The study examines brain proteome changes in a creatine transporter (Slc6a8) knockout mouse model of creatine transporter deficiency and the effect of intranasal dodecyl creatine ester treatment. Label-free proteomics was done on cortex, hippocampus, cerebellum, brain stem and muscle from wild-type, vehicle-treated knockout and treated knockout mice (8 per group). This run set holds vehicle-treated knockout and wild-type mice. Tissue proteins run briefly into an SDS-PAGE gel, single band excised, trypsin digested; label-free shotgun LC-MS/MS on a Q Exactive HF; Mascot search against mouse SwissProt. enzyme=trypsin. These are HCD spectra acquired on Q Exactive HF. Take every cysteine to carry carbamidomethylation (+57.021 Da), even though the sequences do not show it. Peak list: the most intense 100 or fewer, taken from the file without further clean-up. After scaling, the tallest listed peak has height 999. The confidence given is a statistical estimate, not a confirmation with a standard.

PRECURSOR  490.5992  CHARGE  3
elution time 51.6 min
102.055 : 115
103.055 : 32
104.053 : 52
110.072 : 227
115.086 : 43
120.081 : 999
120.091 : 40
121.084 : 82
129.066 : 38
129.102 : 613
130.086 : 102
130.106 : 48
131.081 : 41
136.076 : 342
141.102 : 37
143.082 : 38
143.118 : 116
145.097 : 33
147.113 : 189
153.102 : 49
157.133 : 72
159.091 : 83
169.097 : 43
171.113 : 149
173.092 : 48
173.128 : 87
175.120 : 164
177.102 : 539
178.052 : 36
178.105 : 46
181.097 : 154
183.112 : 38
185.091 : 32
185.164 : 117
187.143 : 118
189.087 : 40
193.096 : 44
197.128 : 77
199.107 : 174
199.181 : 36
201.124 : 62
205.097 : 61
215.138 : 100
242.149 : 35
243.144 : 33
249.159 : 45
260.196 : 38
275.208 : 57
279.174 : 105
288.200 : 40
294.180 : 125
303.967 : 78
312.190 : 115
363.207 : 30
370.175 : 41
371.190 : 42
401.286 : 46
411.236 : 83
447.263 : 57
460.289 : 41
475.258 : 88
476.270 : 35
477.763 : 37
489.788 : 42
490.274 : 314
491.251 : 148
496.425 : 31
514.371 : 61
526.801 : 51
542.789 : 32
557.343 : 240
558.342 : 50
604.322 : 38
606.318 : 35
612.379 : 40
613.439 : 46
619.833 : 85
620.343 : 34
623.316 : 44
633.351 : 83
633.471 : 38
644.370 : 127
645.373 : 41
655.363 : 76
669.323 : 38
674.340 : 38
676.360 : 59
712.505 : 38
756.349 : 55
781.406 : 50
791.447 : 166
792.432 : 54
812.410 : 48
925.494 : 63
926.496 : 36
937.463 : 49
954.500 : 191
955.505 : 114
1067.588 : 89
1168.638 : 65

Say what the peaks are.
120.08: imm. F
121.08: imm. F iso1
129.10: y1-H2O
130.09: y1-NH3
130.11: y1-H2O iso1
136.08: imm. Y
141.10: PA-CO internal
147.11: y1
169.10: PA internal
171.11: PT-CO internal
177.10: a2
178.11: a2 iso1
181.10: PT-H2O internal
185.09: SP internal
187.14: TI-CO internal
197.13: TI-H2O internal
199.11: PT internal
205.10: b2
215.14: TI internal
243.14: NK internal
275.21: y2
279.17: y5++
294.18: PTI-H2O internal
312.19: PTI internal
370.18: SPAN internal
411.24: PANK internal
460.29: y4
475.26: PTIY internal
477.76: y8++
557.34: y5
558.34: y5 iso1
633.35: y11++
644.37: y6
645.37: y6 iso1
791.45: y7
937.46: y8-NH3
954.50: y8
955.51: y8 iso1
1067.59: y9
1168.64: y10

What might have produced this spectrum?
GFPTIYFSPANKK
Match confidence: very high